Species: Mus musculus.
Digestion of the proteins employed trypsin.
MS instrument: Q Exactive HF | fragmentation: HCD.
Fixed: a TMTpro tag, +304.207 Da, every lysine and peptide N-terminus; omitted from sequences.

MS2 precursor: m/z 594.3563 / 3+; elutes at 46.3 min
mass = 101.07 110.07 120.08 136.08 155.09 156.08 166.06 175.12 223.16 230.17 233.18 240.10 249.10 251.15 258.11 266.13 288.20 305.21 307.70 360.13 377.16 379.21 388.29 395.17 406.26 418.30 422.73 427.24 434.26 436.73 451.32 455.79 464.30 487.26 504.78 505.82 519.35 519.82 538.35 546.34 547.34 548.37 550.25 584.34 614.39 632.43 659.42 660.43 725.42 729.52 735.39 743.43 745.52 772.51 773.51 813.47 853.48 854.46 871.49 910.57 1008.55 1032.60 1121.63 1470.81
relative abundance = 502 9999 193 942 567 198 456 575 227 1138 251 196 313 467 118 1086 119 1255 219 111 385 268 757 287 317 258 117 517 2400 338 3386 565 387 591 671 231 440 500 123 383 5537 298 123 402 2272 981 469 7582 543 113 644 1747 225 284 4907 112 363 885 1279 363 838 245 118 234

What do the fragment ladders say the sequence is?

The neutral mass of the precursor (m/z 594.3563, 3+) is 1780.047 Da.

y series, reading in from the C-terminus, initial value water plus a proton (19.018):
y1 451.32: +432.30 = K(+304.21)
y2 614.39: +163.07 = Y
y3 743.43: +129.04 = E
y4 871.49: +128.06 = Q
y5 1008.55: +137.06 = H
y6 1121.63: +113.08 = L/I
Going from the last y ion to the whole peptide (MH+): 659.42 = a gap, not read here

The b series goes from the N-terminus, and its starting value is a proton (1.007):
b1 434.26: +433.25 = E with the terminal +304.21
b2 547.34: +113.08 = L/I
b3 660.43: +113.09 = L/I
b4 773.51: +113.08 = L/I
b5 910.57: +137.06 = H

matched_peptide = ELIIHQEYK; calculated_mass = 1780.038 Da. The mass differences alone cannot distinguish L from I.

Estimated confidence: 99%
Peak labels:
| m/z | ion |
|---|---|
| 101.07 | Imm-Q |
| 110.07 | Imm-H |
| 136.08 | Imm-Y |
| 223.16 | internal IH-CO |
| 240.10 | internal QE-H2O |
| 251.15 | internal IH |
| 258.11 | internal QE |
| 266.13 | internal HQ |
| 305.21 | tag ion |
| 307.70 | y2++ |
| 377.16 | internal HQE-H2O |
| 379.21 | internal IHQ |
| 395.17 | internal HQE |
| 406.26 | a1 |
| 427.24 | y4-H2O++ |
| 434.26 | b1 |
| 451.32 | y1 |
| 455.79 | b5++ |
| 504.78 | y5++ |
| 519.35 | a2 |
| 519.82 | b6++ |
| 547.34 | b2 |
| 584.34 | b7++ |
| 614.39 | y2 |
| 632.43 | a3 |
| 660.43 | b3 |
| 725.42 | y3-H2O |
| 743.43 | y3 |
| 745.52 | a4 |
| 773.51 | b4 |
| 853.48 | y4-H2O |
| 854.46 | y4-NH3 |
| 871.49 | y4 |
| 910.57 | b5 |
| 1008.55 | y5 |
| 1121.63 | y6 |